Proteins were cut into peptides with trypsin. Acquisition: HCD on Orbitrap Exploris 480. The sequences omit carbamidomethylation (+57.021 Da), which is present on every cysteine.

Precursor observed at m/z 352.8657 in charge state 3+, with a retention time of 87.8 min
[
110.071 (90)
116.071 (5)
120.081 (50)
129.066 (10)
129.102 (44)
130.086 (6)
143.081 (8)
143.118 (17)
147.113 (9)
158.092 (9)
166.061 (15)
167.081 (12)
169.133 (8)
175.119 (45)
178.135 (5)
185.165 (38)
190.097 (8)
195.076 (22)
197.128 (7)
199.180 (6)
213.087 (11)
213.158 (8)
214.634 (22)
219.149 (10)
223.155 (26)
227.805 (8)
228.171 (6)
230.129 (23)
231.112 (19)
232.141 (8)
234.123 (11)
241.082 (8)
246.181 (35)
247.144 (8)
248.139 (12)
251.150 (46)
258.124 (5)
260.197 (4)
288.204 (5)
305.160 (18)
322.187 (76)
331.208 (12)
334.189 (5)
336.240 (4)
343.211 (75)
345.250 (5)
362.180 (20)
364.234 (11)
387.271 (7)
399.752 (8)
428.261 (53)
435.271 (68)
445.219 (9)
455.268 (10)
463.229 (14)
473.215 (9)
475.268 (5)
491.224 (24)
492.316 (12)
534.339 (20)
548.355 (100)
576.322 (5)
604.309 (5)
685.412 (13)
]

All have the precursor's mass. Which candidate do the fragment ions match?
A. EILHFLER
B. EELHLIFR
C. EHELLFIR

Candidate B, EELHLIFR. b and y ions matched in the spectrum: 2 for A, 7 for B and 4 for C.

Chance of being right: 99%
Assignments: 175.119 y1, 322.187 y2, 435.271 y3, 548.355 y4, 685.412 y5, 343.211 y5^2+, 399.752 y6^2+, 158.092 y1-NH3, 305.160 y2-NH3, 455.268 y7-H2O^2+, 241.082 b2-H2O, 491.224 b4-H2O, 604.309 b5-H2O, 223.155 internal LH-CO, 251.150 internal LH, 364.234 internal LHL, 110.071 immonium H, 120.081 immonium F